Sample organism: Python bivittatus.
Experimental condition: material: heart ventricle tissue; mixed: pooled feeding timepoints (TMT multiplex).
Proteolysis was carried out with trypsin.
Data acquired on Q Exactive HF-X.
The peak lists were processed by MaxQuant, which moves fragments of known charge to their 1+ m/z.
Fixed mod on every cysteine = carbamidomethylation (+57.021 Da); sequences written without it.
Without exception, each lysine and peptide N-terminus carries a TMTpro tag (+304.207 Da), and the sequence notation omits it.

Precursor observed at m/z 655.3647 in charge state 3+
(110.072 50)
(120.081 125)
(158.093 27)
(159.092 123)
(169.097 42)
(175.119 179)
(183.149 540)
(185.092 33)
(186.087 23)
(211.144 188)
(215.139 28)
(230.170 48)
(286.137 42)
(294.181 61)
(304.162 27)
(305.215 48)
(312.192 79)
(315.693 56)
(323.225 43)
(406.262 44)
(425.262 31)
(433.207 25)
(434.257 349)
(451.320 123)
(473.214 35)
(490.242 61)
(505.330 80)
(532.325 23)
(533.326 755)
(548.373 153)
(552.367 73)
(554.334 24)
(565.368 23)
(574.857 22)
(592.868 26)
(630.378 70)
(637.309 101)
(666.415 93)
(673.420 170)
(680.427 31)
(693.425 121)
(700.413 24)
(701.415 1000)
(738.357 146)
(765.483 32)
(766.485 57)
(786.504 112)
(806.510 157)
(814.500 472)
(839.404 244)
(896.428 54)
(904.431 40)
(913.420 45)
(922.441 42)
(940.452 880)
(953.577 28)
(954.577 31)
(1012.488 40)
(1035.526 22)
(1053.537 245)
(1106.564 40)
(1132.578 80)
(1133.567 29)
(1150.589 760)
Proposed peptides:
- EVPALPITTTFWER, probability 99%
PTMs: only the fixed ones; Elemental formula: C86[13C]7H143N19[15N]2O25; Matched intensity: 82%; From protein: Amine oxidase (LOC103050194, A0A9F5N1Z4); Location: 250-263; Species: Python bivittatus; Observed mass: 1963.072 Da; Residues whose order the peaks leave open: none
Labelled peaks:
(110.072 50) "?"
(120.081 125) "Imm-F"
(158.093 27) "y1-NH3+"
(159.092 123) "Imm-W"
(169.097 42) "int PA"
(175.119 179) "y1+"
(183.149 540) "int LP-CO"
(185.092 33) "?"
(186.087 23) "?"
(211.144 188) "int LP"
(215.139 28) "int IT"
(230.170 48) "?"
(286.137 42) "?"
(294.181 61) "int PIT-H2O"
(304.162 27) "y2+"
(305.215 48) "intact tag"
(312.192 79) "int PIT"
(315.693 56) "?"
(323.225 43) "?"
(406.262 44) "a1+"
(425.262 31) "?"
(433.207 25) "?"
(434.257 349) "b1+"
(451.320 123) "?"
(473.214 35) "y3-NH3+"
(490.242 61) "y3+"
(505.330 80) "a2+"
(532.325 23) "?"
(533.326 755) "b2+"
(548.373 153) "?"
(552.367 73) "?"
(554.334 24) "?"
(565.368 23) "?"
(574.857 22) "?"
(592.868 26) "?"
(630.378 70) "b3+"
(637.309 101) "y4+"
(666.415 93) "?"
(673.420 170) "a4+"
(680.427 31) "?"
(693.425 121) "?"
(700.413 24) "?"
(701.415 1000) "b4+"
(738.357 146) "y5+"
(765.483 32) "?"
(766.485 57) "?"
(786.504 112) "a5+"
(806.510 157) "?"
(814.500 472) "b5+"
(839.404 244) "y6+"
(896.428 54) "?"
(904.431 40) "?"
(913.420 45) "?"
(922.441 42) "y7-H2O+"
(940.452 880) "y7+"
(953.577 28) "?"
(954.577 31) "?"
(1012.488 40) "?"
(1035.526 22) "y8-H2O+"
(1053.537 245) "y8+"
(1106.564 40) "?"
(1132.578 80) "y9-H2O+"
(1133.567 29) "y9-NH3+"
(1150.589 760) "y9+"